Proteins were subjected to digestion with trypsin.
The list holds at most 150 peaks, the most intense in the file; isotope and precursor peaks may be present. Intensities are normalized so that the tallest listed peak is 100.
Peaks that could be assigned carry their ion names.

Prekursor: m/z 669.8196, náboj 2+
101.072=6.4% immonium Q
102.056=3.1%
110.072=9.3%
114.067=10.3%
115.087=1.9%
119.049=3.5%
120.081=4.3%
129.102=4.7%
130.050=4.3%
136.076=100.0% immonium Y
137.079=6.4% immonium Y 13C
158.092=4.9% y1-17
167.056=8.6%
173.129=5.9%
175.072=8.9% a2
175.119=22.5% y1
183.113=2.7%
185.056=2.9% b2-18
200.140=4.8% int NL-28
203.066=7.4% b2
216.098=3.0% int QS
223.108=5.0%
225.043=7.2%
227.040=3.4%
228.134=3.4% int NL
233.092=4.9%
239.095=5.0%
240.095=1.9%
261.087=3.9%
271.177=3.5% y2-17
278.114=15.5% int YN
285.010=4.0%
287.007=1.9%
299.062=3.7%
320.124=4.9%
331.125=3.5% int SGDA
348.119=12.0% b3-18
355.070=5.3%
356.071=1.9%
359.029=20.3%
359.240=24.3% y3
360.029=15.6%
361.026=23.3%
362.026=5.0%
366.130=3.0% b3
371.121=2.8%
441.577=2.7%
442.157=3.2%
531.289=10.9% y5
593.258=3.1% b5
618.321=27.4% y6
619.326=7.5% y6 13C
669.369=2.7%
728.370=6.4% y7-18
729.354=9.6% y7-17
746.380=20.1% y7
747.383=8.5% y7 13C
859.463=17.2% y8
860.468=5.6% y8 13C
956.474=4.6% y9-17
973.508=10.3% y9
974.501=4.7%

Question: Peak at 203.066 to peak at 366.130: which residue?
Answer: They sit 163.064 apart, and that matches tyrosine (Y) (residue mass 163.063).

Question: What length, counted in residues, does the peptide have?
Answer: 12 residues long.

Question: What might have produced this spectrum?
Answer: DSYNLQSGDALR
Confidence: confident